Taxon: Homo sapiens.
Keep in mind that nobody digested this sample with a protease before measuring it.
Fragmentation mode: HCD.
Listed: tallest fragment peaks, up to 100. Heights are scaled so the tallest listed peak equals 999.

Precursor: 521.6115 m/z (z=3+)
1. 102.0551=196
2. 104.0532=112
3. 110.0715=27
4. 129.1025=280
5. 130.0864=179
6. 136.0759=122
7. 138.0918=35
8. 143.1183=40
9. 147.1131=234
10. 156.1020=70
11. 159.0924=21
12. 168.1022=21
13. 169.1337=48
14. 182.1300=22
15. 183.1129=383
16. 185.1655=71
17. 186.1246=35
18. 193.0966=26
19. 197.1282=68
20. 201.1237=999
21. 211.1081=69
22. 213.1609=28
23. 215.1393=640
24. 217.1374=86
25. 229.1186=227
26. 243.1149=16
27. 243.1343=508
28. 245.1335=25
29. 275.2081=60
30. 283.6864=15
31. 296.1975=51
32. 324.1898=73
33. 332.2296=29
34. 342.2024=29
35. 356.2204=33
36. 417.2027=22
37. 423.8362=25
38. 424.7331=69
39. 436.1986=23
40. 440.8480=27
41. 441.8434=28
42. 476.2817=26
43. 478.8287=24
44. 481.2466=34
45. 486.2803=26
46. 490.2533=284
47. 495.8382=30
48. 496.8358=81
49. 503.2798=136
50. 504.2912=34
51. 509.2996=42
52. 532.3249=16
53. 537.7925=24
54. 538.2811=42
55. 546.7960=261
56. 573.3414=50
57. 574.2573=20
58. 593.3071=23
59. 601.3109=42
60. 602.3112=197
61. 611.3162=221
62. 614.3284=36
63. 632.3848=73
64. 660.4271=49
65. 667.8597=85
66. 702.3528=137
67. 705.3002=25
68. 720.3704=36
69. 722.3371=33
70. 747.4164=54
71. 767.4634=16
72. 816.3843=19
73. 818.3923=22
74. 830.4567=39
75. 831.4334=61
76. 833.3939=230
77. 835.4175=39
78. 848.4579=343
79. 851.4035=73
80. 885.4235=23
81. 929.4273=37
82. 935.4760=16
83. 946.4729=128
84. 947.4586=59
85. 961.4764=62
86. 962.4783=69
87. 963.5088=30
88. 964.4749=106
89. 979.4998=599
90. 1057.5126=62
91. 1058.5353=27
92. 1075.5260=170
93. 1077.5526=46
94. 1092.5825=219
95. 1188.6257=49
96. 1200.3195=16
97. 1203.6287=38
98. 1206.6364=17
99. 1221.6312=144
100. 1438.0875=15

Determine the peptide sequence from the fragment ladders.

The precursor, m/z 521.6115 with charge state 3+, has neutral mass 1561.813 Da.

y series, C-terminal end first, starting from the mass of water plus a proton (19.018):
y1 147.1131: +128.0953 = K
y2 275.2081: +128.0950 = K
y3 332.2296: +57.0215 = G
y5 476.2817: +144.0521 = a gap that could be G + S
y6 632.3848: +156.1031 = R
y7 747.4164: +115.0316 = D
y8 848.4579: +101.0415 = T
y9 979.4998: +131.0419 = M
y10 1092.5825: +113.0827 = L/I
y11 1221.6312: +129.0487 = E
Delta (MH+ - last y): 341.19 = a gap, not read here

Reading from the N-terminal end, the b series starts at a proton (1.007):
b2 229.1186: +228.1113 = a gap that could be D + L/I, or E + V, or M + P
b3 342.2024: +113.0838 = L/I

From these steps alone: (228.1113 Da)LELMTDR(144.0521 Da)GKK. L is written for L/I.

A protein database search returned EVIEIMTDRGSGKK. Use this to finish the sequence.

Gap 228.1113 -> EV (228.111)
Gap 144.0521 -> GS (144.053)
The peptide's calculated mass is 1561.813 Da.

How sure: 99%
Fragment ions: y1 = 147.1131; y2 = 275.2081; y3 = 332.2296; y5 = 476.2817; y6 = 632.3848; y7 = 747.4164; y8 = 848.4579; y8²⁺ = 424.7331; y9 = 979.4998; y9²⁺ = 490.2533; y10 = 1092.5825; y10²⁺ = 546.7960; y11 = 1221.6312; y11²⁺ = 611.3162; y12²⁺ = 667.8597; b2 = 229.1186; b3 = 342.2024; y1-H2O = 129.1025; y1-NH3 = 130.0864; y8-H2O = 830.4567; y8-NH3 = 831.4334; y9-NH3 = 962.4783; y9-H2O²⁺ = 481.2466; y10-H2O²⁺ = 537.7925; y10-NH3²⁺ = 538.2811; y11-H2O²⁺ = 602.3112; b2-H2O = 211.1081; b3-H2O = 324.1898; a1 = 102.0551; a2 = 201.1237; int. VI-CO = 185.1655; int. GK = 186.1246; int. VI = 213.1609; int. IE-CO = 215.1393; int. IM-CO = 217.1374; int. IE = 243.1343; int. IM = 245.1335; int. IEI = 356.2204; imm(M) = 104.0532